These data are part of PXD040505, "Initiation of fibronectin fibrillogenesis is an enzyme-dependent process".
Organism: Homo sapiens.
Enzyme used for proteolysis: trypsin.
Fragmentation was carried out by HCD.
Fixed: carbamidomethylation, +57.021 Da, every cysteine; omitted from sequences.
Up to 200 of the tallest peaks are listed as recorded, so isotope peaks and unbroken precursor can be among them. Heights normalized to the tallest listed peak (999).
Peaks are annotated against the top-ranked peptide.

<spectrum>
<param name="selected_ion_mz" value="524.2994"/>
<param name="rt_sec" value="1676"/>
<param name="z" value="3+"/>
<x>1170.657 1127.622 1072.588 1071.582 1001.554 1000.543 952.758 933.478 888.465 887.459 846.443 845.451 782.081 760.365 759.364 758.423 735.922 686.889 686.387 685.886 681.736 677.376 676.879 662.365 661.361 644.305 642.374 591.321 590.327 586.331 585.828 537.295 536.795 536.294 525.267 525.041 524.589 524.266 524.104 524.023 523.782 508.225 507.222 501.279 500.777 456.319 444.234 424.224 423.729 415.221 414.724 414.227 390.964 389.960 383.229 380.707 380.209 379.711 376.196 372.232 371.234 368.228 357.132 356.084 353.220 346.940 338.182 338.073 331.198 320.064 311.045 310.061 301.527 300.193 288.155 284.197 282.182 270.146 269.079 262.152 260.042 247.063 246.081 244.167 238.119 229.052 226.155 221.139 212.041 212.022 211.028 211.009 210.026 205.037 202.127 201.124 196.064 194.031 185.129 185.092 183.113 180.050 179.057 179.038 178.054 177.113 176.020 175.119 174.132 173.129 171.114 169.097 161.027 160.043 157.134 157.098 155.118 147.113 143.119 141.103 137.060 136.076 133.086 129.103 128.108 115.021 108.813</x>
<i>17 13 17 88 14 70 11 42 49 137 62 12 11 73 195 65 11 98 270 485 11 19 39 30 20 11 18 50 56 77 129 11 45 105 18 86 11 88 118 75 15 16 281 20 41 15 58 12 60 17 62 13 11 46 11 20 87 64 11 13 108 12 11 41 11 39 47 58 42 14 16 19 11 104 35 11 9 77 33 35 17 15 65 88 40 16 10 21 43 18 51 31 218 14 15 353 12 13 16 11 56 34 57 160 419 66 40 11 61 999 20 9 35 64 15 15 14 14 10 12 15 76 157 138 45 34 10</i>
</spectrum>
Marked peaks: y1 +K 147.113 | y2 +P 244.167 | y3 +S 331.198 | y7 759.364 | y8 +K 887.459 | y8(2+) 444.234 | y9 +I 1000.543 | y9(2+) 500.777 | y10 +A 1071.582 | y10(2+) 536.294 | y11 +V 1170.657 | y11(2+) 585.828 | y12(2+) +L 642.374 | y13(2+) +S 685.886 | b2 +TV 201.124 | b3 +S 288.155 | y1-H2O 129.103 | y2-H2O 226.155 | y3-H2O(2+) 157.098 | y13-H2O(2+) 676.879 | b2-H2O 183.113 | b3-H2O 270.146 | b4-H2O 383.229 | a2 173.129 | int(VA-CO) 143.119 | int(AI-CO) 157.134 | int(VA) 171.114 | int(SP) 185.092 | int(AI) 185.129 | int(VSL-H2O) 282.182 | int(LVA) 284.197 | int(VSL) 300.193 | a2 isotope 174.132 | b2 isotope 202.127 | y9(2+) isotope 501.279 | y10(2+) isotope 536.795 | y10(2+) 2nd isotope 537.295 | y11(2+) isotope 586.331 | y13-H2O(2+) isotope 677.376 | y13(2+) isotope 686.387 | y13(2+) 2nd isotope 686.889 | y7 isotope 760.365 | y8 isotope 888.465 | y9 isotope 1001.554 | y10 isotope 1072.588
Possible sequences:
1. TVSLVAIKGNQESPK (99%)
Molecular formula: C68H119N19O23; Precursor error: +2.4 ppm; Bonds covered: 10 of 14; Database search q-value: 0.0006; Cleavage: one end was not made by the enzyme